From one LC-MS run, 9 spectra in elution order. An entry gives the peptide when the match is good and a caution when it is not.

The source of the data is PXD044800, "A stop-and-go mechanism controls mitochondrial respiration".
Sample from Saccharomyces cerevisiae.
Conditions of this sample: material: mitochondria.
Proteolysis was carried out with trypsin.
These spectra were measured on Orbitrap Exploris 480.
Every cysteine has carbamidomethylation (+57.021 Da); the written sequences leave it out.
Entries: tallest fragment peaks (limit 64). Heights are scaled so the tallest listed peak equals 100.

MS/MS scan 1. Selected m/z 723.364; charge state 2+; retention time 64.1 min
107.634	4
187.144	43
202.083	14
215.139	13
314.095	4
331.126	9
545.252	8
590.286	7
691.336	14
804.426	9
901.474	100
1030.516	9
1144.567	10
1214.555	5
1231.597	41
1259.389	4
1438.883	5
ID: TISNEPLTTGNE(+14.02)R
Confidence: 0.80
Measured neutral mass: 1444.713 Da
Peak assignments: 187.144 is a2, 202.083 is internal-SN, 215.139 is b2, 331.126 is internal-SNE, 545.252 is b5, 590.286 is y5, 691.336 is y6, 804.426 is y7, 901.474 is y8, 1030.516 is y9, 1144.567 is y10, 1214.555 is y11-NH3, 1231.597 is y11

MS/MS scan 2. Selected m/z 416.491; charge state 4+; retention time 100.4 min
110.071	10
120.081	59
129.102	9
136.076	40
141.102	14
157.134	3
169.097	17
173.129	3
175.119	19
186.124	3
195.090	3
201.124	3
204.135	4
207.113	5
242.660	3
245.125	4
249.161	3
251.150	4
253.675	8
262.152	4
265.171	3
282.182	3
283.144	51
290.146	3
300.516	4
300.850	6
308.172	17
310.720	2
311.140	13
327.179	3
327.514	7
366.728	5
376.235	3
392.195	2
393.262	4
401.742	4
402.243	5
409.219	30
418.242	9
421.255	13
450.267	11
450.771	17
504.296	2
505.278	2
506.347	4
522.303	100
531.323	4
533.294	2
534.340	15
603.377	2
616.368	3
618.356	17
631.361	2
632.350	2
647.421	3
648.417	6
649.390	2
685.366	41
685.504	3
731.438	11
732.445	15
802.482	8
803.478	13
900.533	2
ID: no peptide assigned
Measured neutral mass: 1661.935 Da

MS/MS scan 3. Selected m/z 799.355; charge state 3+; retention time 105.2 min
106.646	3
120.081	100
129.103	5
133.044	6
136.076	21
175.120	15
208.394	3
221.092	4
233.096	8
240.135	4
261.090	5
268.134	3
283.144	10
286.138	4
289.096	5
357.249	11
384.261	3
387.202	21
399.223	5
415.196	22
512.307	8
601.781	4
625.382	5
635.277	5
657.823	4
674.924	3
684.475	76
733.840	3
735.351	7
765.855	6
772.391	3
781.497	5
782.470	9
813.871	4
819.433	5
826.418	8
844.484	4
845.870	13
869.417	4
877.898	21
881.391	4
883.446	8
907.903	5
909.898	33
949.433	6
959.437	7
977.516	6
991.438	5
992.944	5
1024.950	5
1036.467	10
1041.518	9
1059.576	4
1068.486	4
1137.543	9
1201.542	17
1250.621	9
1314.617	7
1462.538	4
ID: (-18.01)-EGVFYGACSELCGTGHANM(+15.99)PIK
Confidence: 0.65
Measured neutral mass: 2395.043 Da
Peak assignments: 120.081 is immonium F, 129.103 is y1-H2O, 133.044 is immonium C(cam), 136.076 is immonium Y, 221.092 is internal-YG, 240.135 is a3, 268.134 is b3, 289.096 is internal-GAC, 357.249 is y3, 387.202 is a4, 415.196 is b4, 635.277 is b6, 657.823 is y12++, 765.855 is y14++, 813.871 is y15-CH4SO++, 826.418 is y7, 845.870 is y15++, 877.898 is y17-CH4SO++, 881.391 is y16++, 883.446 is y8, 909.898 is y17++, 959.437 is y18-CH4SO++, 977.516 is y10-CH4SO, 991.438 is y18++, 1041.518 is y10, 1137.543 is y11-CH4SO, 1201.542 is y11, 1314.617 is y12

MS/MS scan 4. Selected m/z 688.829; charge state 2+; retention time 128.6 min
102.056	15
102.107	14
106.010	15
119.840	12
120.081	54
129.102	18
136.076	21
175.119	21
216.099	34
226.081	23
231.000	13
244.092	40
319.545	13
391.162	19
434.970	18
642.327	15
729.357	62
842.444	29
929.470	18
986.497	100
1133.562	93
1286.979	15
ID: NEFGSLSE(+14.02)YFR(+14.02)
Confidence: 0.85
Molecular formula: C63H89N15O20; Measured neutral mass: 1375.643 Da
Peak assignments: 102.056 is immonium E, 120.081 is immonium F, 136.076 is immonium Y, 216.099 is a2, 226.081 is b2-H2O, 244.092 is b2, 391.162 is b3, 642.327 is y4, 729.357 is y5, 842.444 is y6, 929.470 is y7, 986.497 is y8, 1133.562 is y9

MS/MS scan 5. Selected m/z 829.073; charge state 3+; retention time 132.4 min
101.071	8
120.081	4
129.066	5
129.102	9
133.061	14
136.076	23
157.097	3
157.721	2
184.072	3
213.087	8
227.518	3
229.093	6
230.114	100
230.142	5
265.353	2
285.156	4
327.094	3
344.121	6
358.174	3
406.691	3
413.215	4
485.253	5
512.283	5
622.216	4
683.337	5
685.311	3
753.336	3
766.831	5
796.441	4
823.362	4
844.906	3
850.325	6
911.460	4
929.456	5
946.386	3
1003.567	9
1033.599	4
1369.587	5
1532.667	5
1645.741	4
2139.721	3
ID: NNDYDLDLKYDYLVVGVGAQPN
Confidence: 0.90
Molecular formula: C111H165N27O38; Measured neutral mass: 2484.197 Da
Peak assignments: 101.071 is immonium Q, 129.066 is internal-GA, 129.102 is internal-VG-CO, 133.061 is y1, 136.076 is immonium Y, 157.097 is internal-VG, 213.087 is y2-NH3, 229.093 is b2, 230.114 is y2, 285.156 is internal-GVGA, 327.094 is b3-NH3, 344.121 is b3, 358.174 is y3, 622.216 is b5, 685.311 is b11++, 766.831 is b12++, 823.362 is b13++, 850.325 is b7, 946.386 is b8-NH3, 1369.587 is b11, 1532.667 is b12, 1645.741 is b13

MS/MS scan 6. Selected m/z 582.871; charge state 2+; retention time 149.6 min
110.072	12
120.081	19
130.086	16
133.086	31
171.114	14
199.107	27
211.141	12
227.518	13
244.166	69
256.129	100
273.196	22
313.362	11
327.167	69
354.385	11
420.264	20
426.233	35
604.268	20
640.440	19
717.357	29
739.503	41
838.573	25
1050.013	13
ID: (+27.99)-GLGAVVIGIIPK
Confidence: 0.90
Molecular formula: C55H97N13O14; Measured neutral mass: 1163.727 Da
Peak assignments: 130.086 is y1-NH3, 171.114 is a2, 199.107 is b2, 244.166 is y2, 256.129 is b3, 327.167 is b4, 426.233 is b5, 640.440 is y6, 739.503 is y7, 838.573 is y8

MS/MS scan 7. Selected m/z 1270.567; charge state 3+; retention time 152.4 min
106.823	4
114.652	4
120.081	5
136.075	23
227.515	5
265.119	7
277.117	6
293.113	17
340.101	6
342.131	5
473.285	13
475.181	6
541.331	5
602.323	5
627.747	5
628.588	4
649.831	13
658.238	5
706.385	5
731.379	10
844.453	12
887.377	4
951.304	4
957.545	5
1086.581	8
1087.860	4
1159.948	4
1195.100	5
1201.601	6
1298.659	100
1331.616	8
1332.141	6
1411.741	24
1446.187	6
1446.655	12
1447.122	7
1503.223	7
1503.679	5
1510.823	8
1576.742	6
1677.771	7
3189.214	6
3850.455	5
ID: YEYSDFINDSGETVEFESYVIPDELLEEGQLR with an aluminium ion in place of three protons (+23.958 Da); the site is not settled
Confidence: 0.90
Measured neutral mass: 3808.679 Da
Peak assignments: 120.081 is immonium F, 136.075 is immonium Y, 265.119 is a2, 277.117 is internal-EF, 293.113 is b2, 342.131 is internal-PDE, 473.285 is y4, 602.323 is y5, 649.831 is y11++, 658.238 is b5, 706.385 is y12++, 731.379 is y6, 844.453 is y7, 957.545 is y8, 1086.581 is y9, 1201.601 is y10, 1298.659 is y11, 1332.141 is y23++, 1411.741 is y12, 1446.655 is y25++, 1503.223 is y26++, 1510.823 is y13, 1576.742 is y27++, 1677.771 is y29++

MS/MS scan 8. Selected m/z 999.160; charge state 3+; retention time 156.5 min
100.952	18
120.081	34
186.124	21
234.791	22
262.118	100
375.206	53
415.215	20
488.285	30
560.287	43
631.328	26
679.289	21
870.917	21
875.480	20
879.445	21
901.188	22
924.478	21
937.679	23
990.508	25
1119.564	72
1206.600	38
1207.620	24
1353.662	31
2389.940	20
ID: FNILLDDVSITYM(+15.99)TFSPE(+14.02)FTNAVEAK
Confidence: 0.40
Measured neutral mass: 2994.458 Da
Peak assignments: 120.081 is immonium F, 262.118 is b2, 375.206 is b3, 415.215 is internal-DVSI, 488.285 is b4, 560.287 is y10++, 879.445 is y8, 1119.564 is y10, 1206.600 is y11, 1353.662 is y12

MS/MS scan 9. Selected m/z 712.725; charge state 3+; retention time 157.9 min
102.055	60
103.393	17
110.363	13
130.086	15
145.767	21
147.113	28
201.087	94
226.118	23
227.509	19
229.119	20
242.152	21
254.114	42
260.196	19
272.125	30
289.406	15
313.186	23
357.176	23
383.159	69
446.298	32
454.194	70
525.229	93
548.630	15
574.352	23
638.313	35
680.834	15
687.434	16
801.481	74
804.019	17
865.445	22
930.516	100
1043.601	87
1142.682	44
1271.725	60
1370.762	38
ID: EAAEAAIQVE(-18.01)VLENLQSVLK
Confidence: 0.45
Alternative assignments: EAAE(-18.01)AAIQVEVLENLQSVLK 0.20
Too few site-determining ions to place the modification firmly.
Measured neutral mass: 2135.153 Da
Peak assignments for the leading candidate: 102.055 is a1, 130.086 is y1-NH3, 147.113 is y1, 201.087 is b2, 254.114 is b3-H2O, 260.196 is y2, 272.125 is b3, 313.186 is internal-AIQ, 357.176 is internal-LEN, 383.159 is b4-H2O, 446.298 is y4, 454.194 is b5-H2O, 525.229 is b6-H2O, 574.352 is y5, 638.313 is b7-H2O, 687.434 is y6, 801.481 is y7, 865.445 is b9-H2O, 930.516 is y8, 1043.601 is y9, 1142.682 is y10